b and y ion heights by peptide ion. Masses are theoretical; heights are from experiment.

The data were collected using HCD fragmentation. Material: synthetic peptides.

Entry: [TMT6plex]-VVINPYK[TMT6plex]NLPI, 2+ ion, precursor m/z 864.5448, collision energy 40
    229.155|200 = y2
    329.239|1000 = b1
    428.307|890 = b2
    541.391|420 = b3
    636.908|240 = b7 2+
    655.434|510 = b4
    693.929|600 = b8 2+
    750.471|90 = b9 2+
    752.487|40 = b5
    813.540|60 = y5
    915.550|70 = b6
    976.603|10 = y6
    1073.656|110 = y7
    1187.699|30 = y8
    1300.783|10 = y9
    1386.851|10 = b8

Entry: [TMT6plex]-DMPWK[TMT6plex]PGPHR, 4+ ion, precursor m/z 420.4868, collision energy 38
    175.119|750 = y1
    205.119|80 = y3 2+
    233.630|40 = y4 2+
    282.156|220 = y5 2+
    312.178|50 = y2
    345.197|700 = b1
    409.231|280 = y3
    460.785|300 = y6 2+
    466.252|480 = y4
    476.238|1000 = b2
    553.825|70 = y7 2+
    558.817|260 = b5 2+
    563.305|890 = y5
    573.290|60 = b3
    602.351|90 = y8 2+
    684.381|40 = b8 2+
    759.370|30 = b4

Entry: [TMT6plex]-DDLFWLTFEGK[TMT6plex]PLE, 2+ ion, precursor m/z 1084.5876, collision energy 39
    261.145|30 = y2
    345.197|210 = b1
    358.197|60 = y3
    460.224|1000 = b2
    573.308|430 = b3
    715.455|60 = y4
    720.377|520 = b4
    772.477|120 = y5
    901.519|50 = y6
    905.993|50 = b11 2+
    906.456|290 = b5
    1019.540|110 = b6
    1048.588|40 = y7
    1120.588|40 = b7
    1149.635|50 = y8
    1262.719|20 = y9
    1267.656|10 = b8
    1396.699|20 = b9
    1448.799|20 = y10
    1453.720|10 = b10

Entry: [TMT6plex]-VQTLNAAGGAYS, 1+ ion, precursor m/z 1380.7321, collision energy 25
    329.239|150 = b1
    457.297|260 = b2
    525.230|20 = y6
    558.345|290 = b3
    671.429|570 = b4
    710.310|30 = y8
    785.472|610 = b5
    823.394|30 = y9
    856.509|880 = b6
    927.546|1000 = b7
    984.568|320 = b8
    1041.589|290 = b9
    1052.501|90 = y11
    1112.626|840 = b10
    1275.689|640 = b11

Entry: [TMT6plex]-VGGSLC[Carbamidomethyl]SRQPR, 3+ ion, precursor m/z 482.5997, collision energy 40
    175.119|1000 = y1
    272.172|240 = y2
    278.669|20 = y4 2+
    322.185|70 = y5 2+
    329.239|80 = b1
    386.260|80 = b2
    400.230|110 = y3
    402.201|20 = y6 2+
    443.282|160 = b3
    523.784|120 = b8 2+
    530.314|520 = b4
    530.769|80 = y9 2+
    559.280|180 = y10 2+
    587.814|60 = b9 2+
    636.340|110 = b10 2+
    643.398|150 = b5
    803.428|40 = b6

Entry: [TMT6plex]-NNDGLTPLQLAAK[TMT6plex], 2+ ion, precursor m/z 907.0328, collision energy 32
    344.213|170 = b1
    376.276|510 = y1
    447.313|400 = y2
    458.256|110 = b2
    518.350|390 = y3
    535.842|10 = y8 2+
    573.283|1000 = b3
    630.304|180 = b4
    631.434|260 = y4
    743.389|400 = b5
    759.493|160 = y5
    844.436|660 = b6
    872.577|40 = y6
    941.489|10 = b7
    969.629|730 = y7
    1054.573|130 = b8
    1070.677|200 = y8
    1182.632|150 = b9
    1240.783|300 = y10
    1295.716|110 = b10
    1355.810|40 = y11
    1366.753|100 = b11
    1437.790|70 = b12
    1469.853|40 = y12

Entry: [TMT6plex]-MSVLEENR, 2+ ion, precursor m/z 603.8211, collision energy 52
    175.119|800 = y1
    289.162|520 = y2
    361.211|510 = b1
    418.204|100 = y3
    448.243|1000 = b2
    547.311|490 = b3
    660.395|130 = b4
    759.400|10 = y6
    789.438|50 = b5
    846.432|20 = y7

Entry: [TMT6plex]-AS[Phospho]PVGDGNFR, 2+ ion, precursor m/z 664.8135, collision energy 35
    175.119|530 = y1
    301.207|310 = b1
    322.187|60 = y2
    468.206|190 = b2
    493.252|1000 = y4
    608.279|40 = y5
    664.327|610 = b4
    836.375|80 = b6
    861.421|880 = y8
    1007.440|40 = b8

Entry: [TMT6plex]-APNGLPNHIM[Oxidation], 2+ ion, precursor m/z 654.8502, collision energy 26
    166.053|60 = y1
    279.137|120 = y2
    301.207|170 = b1
    416.196|120 = y3
    504.750|10 = y9 2+
    512.303|20 = b3
    515.785|1000 = b8 2+
    530.239|20 = y4
    569.324|50 = b4
    572.327|730 = b9 2+
    627.292|300 = y5
    682.409|580 = b5
    779.461|10 = b6
    893.504|320 = b7
    1008.493|210 = y9
    1030.563|180 = b8

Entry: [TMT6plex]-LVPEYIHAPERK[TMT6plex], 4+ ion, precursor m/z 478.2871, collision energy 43
    266.692|50 = y2 2+
    322.861|80 = y6 3+
    331.213|10 = y3 2+
    343.254|680 = b1
    376.276|160 = y1
    379.740|190 = y4 2+
    415.258|280 = y5 2+
    442.323|1000 = b2
    483.788|440 = y6 2+
    532.377|20 = y2
    539.375|10 = b3
    540.330|130 = y7 2+
    621.861|80 = y8 2+
    668.418|340 = b4
    686.383|20 = y9 2+
    734.909|20 = y10 2+
    758.472|60 = y4
    829.509|50 = y5
    831.481|70 = b5
    966.568|10 = y6

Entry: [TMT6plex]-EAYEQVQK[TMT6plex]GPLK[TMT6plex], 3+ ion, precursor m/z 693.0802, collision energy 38
    359.213|550 = b1
    376.276|530 = y1
    430.250|380 = b2
    489.360|60 = y2
    500.850|270 = y5 2+
    564.879|260 = y6 2+
    586.413|440 = y3
    593.313|360 = b3
    614.413|180 = y7 2+
    643.434|1000 = y4
    678.442|290 = y8 2+
    717.903|450 = b8 2+
    722.356|480 = b4
    742.964|170 = y9 2+
    746.414|300 = b9 2+
    794.940|40 = b10 2+
    824.495|180 = y10 2+
    850.414|550 = b5
    851.482|180 = b11 2+
    860.014|330 = y11 2+
    949.483|270 = b6
    1000.692|120 = y5
    1077.541|150 = b7
    1128.750|80 = y6
    1227.819|40 = y7